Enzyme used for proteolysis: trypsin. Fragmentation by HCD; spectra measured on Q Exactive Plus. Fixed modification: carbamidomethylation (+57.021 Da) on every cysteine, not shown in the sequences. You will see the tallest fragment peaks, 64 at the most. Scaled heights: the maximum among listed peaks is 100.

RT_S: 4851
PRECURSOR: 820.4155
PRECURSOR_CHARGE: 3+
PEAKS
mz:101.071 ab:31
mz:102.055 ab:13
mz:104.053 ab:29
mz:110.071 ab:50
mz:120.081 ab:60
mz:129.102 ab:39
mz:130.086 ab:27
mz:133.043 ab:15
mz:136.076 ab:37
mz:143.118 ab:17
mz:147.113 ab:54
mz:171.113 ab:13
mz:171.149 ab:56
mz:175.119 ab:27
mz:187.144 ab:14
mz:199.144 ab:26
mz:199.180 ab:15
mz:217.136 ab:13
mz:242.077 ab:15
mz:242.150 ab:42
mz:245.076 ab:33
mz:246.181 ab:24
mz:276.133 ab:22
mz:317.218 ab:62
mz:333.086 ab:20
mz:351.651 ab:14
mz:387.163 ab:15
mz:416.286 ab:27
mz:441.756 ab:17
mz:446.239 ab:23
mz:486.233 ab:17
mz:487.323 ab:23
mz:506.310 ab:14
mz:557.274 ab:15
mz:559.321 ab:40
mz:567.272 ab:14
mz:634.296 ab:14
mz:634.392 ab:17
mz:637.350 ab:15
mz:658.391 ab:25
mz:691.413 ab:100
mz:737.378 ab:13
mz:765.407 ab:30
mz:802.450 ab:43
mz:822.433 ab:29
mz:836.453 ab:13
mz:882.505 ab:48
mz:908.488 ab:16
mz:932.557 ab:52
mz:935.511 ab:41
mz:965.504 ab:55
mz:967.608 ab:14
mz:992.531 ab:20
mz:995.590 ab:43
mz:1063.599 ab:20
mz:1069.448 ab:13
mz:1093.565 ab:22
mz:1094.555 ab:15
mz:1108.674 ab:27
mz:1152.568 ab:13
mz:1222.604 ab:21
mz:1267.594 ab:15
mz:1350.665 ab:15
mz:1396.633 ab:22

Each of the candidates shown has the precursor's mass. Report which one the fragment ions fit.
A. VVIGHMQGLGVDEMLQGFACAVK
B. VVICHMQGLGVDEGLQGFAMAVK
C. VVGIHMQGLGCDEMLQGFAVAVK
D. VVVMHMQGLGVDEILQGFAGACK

Choose C, VVGIHMQGLGCDEMLQGFAVAVK. Matched b and y ions stand at 10 for A, 4 for B, 20 for C and 2 for D.

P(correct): 99%
Ions assigned:
immonium Q 101.071
immonium E 102.055
immonium M 104.053
immonium H 110.071
immonium F 120.081
y1-H2O+ 129.102
y1-NH3+ 130.086
immonium C(cam) 133.043
int(GI-CO) 143.118
y1+ 147.113
int(GI) 171.113
a2+ 171.149
b2+ 199.144
int(LQ) 242.150
int(DE) 245.076
y2+ 246.181
int(GFA) 276.133
y3+ 317.218
int(GCD) 333.086
y4+ 416.286
int(LQGF) 446.239
y5+ 487.323
b5+ 506.310
b12++ 634.296
y6+ 634.392
b6+ 637.350
y7+ 691.413
b7+ 765.407
y8-NH3+ 802.450
b8+ 822.433
y9+ 932.557
b9+ 935.511
b10+ 992.531
y10+ 1063.599
b11+ 1152.568
b12+ 1267.594
b13+ 1396.633
Apparently also in the isolation window: LLREELQLLQEQGSYVGEVVR, charge 3, m/z 820.12; its peaks: y1+ 175.119, y5+ 559.321, y6+ 658.391, b7+ 882.505, y8+ 908.488, y9+ 965.504, b8+ 995.590, y10+ 1093.565, b9+ 1108.674, y11+ 1222.604, y12+ 1350.665